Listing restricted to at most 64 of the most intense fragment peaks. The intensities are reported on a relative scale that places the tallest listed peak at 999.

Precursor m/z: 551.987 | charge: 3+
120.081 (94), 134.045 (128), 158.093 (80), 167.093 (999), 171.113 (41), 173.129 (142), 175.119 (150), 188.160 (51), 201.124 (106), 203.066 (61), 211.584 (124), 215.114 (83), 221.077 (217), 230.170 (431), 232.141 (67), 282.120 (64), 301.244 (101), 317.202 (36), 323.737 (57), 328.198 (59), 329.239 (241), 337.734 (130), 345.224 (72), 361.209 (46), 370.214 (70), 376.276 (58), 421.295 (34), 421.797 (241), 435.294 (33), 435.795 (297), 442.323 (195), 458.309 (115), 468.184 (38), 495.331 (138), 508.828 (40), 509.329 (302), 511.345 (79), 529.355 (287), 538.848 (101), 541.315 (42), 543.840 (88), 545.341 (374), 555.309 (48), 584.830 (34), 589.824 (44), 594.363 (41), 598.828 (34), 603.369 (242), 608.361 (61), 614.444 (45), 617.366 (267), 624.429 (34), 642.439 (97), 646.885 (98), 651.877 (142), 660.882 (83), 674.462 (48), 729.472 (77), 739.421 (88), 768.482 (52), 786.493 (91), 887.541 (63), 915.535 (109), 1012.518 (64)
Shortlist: {"[+229.1629]-VISLSGEH[+57.0215]SIIGR": "90%"}
Modifications: a TMT 6/10/11-plex tag on the N-terminus and carbamidomethylation on H8
Elemental formula: C69[13C]4H125N20[15N]O22
Bonds covered: 12 of 12
Protein match: Superoxide dismutase [Cu-Zn] (Sod1, P08228)
Taxon: Mus musculus
Stretches of unproven order: none
Explained peaks:
y(1)-NH3	158.093
y(1)	175.119
y(2)-NH3	215.114
intact tag	230.170
y(2)	232.141
a(1)	301.244
y(3)-NH3	328.198
b(1)	329.239
y(3)	345.224
y(6)-H2O++	361.209
y(6)++	370.214
b(2)	442.323
y(4)	458.309
internal SGEH[+57.0215]	468.184
b(3)-H2O	511.345
b(3)	529.355
y(5)	545.341
b(8)++	555.309
b(9)-H2O++	589.824
b(9)++	598.828
a(4)	614.444
b(4)-H2O	624.429
b(4)	642.439
b(5)	729.472
y(6)	739.421
b(6)-H2O	768.482
b(6)	786.493
a(7)	887.541
b(7)	915.535
y(9)	1012.518

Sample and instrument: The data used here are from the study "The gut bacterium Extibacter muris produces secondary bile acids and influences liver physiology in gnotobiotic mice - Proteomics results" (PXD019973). Organism(s): Mus musculus. Liver lysed in urea/CHAPS buffer, desalted, TMT-10-plex labelled; nano-UPLC (C18, 150 min gradient) on Q Exactive HF; search against mouse UniProt in ProteomeDiscoverer 2.2. Recorded for this sample: material: liver. The enzyme used for digestion was trypsin. Which instrument? Q Exactive HF.